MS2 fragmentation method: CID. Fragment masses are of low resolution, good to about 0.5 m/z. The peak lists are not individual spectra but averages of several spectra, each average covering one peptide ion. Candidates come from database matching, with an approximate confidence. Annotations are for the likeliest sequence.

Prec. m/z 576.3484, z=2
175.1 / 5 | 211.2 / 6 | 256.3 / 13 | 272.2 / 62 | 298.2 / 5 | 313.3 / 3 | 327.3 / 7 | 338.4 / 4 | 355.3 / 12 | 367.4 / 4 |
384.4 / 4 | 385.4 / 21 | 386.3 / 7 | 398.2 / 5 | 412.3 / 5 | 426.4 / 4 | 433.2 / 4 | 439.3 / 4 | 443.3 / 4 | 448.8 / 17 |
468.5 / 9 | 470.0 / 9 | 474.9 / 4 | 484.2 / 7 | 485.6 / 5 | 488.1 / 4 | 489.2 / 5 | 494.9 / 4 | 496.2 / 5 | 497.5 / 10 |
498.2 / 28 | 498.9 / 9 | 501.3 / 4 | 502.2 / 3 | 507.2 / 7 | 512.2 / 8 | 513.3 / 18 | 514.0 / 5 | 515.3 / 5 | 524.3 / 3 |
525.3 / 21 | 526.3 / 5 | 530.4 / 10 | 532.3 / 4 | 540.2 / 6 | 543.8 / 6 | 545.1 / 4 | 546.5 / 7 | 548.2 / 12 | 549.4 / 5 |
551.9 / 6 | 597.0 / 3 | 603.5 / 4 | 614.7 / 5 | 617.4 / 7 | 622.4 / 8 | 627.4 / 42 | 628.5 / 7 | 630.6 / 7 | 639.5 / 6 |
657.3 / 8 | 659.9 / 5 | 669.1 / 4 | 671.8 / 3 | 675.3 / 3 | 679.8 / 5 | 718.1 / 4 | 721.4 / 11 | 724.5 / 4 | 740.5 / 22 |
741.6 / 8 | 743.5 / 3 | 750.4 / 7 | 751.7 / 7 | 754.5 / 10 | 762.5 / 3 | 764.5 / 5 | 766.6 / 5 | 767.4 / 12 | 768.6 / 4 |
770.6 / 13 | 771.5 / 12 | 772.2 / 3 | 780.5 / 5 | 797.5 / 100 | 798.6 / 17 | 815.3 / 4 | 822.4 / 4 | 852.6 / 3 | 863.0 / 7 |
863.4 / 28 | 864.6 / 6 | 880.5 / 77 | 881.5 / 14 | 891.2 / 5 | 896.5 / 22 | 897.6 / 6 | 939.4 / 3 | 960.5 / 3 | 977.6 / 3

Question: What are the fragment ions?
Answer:
  175.1 y1
  272.2 y2
  385.4 y3
  513.3 y4
  627.4 y5
  740.5 y6
  797.5 y7
  896.5 y8
  448.8 y8²⁺
  548.2 y10²⁺
  256.3 b3
  355.3 b4
  412.3 b5
  525.3 b6
  639.5 b7
  767.4 b8
  880.5 b9
  780.5 y7-NH3
  622.4 b7-NH3
  750.4 b8-NH3
  327.3 a4
  386.3 y3 isotope
  526.3 b6 isotope
  628.5 y5 isotope
  741.6 y6 isotope
  768.6 b8 isotope
  798.6 y7 isotope
  881.5 b9 isotope
  897.6 y8 isotope

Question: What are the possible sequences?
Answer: GVVVGLNQIPR
Est. probability: 99%
Close rivals: none in contention